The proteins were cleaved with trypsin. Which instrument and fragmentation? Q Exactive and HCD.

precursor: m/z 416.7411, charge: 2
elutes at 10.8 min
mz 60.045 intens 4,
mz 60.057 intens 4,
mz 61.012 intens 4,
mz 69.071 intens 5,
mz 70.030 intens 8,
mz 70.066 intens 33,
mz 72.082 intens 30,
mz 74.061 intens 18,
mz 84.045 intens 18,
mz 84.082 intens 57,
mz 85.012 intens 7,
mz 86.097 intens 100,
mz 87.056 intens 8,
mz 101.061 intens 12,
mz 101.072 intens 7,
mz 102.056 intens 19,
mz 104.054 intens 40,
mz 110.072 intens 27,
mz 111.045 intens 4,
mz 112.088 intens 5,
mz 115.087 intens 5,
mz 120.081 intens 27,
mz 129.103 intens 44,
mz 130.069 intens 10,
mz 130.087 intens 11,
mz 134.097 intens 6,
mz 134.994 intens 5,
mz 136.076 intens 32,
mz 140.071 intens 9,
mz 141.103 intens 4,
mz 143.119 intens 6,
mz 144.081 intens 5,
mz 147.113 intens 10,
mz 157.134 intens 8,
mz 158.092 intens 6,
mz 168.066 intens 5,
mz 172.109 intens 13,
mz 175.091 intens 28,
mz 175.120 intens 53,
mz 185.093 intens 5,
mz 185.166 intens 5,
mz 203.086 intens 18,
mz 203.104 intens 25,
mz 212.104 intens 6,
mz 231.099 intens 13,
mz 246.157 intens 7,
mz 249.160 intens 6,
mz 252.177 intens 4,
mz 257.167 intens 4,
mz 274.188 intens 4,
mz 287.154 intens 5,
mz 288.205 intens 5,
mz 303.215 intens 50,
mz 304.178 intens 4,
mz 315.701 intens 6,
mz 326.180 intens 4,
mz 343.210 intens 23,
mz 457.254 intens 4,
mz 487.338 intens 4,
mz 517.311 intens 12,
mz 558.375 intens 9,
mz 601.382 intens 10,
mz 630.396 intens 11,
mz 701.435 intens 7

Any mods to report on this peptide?
No.

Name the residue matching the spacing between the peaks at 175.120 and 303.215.
A residue mass of 128.095, that of lysine (K), matches the observed gap of 128.095.

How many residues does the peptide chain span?
7 residues in total.

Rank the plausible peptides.
1. MAIVDKR, probability 90%

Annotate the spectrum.
immonium L/I 86.097 | immonium K-NH3 84.082 | y1 175.120 | y2 303.215 | immonium M 104.054 | immonium V 72.082 | a2 175.091 | b2 203.086 | y4 517.311 | y5 630.396 | y6 701.435 | y1-NH3 158.092 | y5(2+) 315.701 | immonium R-NH3 112.088

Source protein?
Ribose-phosphate pyrophosphokinase (PrsA, Q1Q7H2, Kuenenia stuttgartiensis), residues 196 to 202 (other genes whose proteins hold it: 1).

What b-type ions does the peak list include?
b2.

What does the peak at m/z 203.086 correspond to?
What appears at m/z 203.086 is b2, namely the first 2 residues (MA), charge 1+.

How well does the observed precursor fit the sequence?
Calc. m/z 416.7391, error +4.8 ppm.